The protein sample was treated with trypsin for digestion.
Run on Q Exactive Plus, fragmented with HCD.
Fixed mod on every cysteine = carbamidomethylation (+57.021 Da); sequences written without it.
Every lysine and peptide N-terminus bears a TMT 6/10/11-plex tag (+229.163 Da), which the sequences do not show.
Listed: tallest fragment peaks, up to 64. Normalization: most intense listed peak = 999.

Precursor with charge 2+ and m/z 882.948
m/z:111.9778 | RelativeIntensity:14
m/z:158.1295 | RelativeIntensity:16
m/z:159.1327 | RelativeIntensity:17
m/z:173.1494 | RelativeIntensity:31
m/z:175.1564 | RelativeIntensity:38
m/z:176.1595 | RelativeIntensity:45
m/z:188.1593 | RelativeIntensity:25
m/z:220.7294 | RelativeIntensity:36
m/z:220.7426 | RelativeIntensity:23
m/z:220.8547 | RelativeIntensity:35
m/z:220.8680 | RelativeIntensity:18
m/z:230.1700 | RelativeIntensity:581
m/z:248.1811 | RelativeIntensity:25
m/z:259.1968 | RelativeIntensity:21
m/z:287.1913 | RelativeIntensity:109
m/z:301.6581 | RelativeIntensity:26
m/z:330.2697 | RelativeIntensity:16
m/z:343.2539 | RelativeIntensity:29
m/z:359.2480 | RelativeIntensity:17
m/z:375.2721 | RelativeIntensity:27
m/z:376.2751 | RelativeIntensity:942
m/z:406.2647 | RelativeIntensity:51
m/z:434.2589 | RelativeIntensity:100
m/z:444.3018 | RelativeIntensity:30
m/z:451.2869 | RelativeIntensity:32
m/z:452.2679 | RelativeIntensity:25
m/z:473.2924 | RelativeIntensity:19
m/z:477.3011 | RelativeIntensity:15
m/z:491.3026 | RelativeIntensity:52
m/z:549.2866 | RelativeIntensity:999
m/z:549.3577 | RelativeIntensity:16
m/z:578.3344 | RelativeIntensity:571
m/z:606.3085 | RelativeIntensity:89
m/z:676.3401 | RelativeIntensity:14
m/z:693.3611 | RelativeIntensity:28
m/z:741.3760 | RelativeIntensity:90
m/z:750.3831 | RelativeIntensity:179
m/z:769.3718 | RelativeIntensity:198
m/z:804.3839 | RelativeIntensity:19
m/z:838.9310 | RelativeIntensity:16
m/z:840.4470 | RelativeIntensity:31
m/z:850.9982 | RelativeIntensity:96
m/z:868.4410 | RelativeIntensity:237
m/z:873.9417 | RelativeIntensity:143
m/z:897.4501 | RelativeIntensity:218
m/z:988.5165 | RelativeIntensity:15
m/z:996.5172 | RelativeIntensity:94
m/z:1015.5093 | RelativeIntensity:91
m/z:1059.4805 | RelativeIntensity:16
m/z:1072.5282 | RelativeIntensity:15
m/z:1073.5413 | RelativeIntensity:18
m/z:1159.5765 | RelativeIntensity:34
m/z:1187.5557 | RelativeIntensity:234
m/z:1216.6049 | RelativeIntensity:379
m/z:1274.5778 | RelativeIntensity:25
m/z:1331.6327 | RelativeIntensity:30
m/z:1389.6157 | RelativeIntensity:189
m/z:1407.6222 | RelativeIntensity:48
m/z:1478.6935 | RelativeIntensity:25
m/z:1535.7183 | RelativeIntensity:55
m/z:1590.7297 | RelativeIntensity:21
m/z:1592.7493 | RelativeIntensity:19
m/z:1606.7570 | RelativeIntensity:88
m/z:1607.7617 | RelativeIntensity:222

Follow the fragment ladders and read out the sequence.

Precursor m/z 882.948 at 2+ works out to 1763.881 Da neutral mass.

From the C-terminus, the y series, with water plus one proton (19.018) as its origin:
y1 376.2751: +357.2573 = K(+229.16)
y2 491.3026: +115.0275 = D
y3 578.3344: +87.0318 = S
y4 693.3611: +115.0267 = D
y5 750.3831: +57.0220 = G
y6 897.4501: +147.0670 = F
y7 996.5172: +99.0671 = V
y8 1159.5765: +163.0593 = Y
y9 1216.6049: +57.0284 = G
y10 1331.6327: +115.0278 = D
y11 1478.6935: +147.0608 = F
Difference between MH+ and the last y ion: 286.20 = G with the terminal +229.16

b series read N-terminus first; origin at a proton (1.007):
b1 287.1913: +286.1840 = G with the terminal +229.16
b2 434.2589: +147.0676 = F
b3 549.2866: +115.0277 = D
b4 606.3085: +57.0219 = G
b5 769.3718: +163.0633 = Y
b6 868.4410: +99.0692 = V
b7 1015.5093: +147.0683 = F
b8 1072.5282: +57.0189 = G
b9 1187.5557: +115.0275 = D
b10 1274.5778: +87.0221 = S
b11 1389.6157: +115.0379 = D
From the last b ion up to MH+ less water: 357.26 = K(+229.16)

Spectrum assigned to GFDGYVFGDSDK (calc. 1763.877 Da).

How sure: 0.99
Assignments: 549.2866 is b3+ | 376.2751 is y1+ | 230.1700 is cleaved tag | 578.3344 is y3+ | 1216.6049 is y9+ | 868.4410 is b6+ | 1187.5557 is b9+ | 897.4501 is y6+ | 769.3718 is b5+ | 1389.6157 is b11+ | 750.3831 is y5+ | 873.9417 is parent-H2O++ | 287.1913 is b1+ | 434.2589 is b2+ | 996.5172 is y7+ | 1015.5093 is b7+ | 741.3760 is a5+ | 606.3085 is b4+ | 491.3026 is y2+ | 406.2647 is a2+ | 1159.5765 is y8+ | 840.4470 is a6+ | 1331.6327 is y10+ | 693.3611 is y4+ | 1274.5778 is b10+ | 1478.6935 is y11+ | 259.1968 is a1+ | 473.2924 is y2-H2O+ | 359.2480 is y1-NH3+ | 1072.5282 is b8+ | 676.3401 is y4-NH3+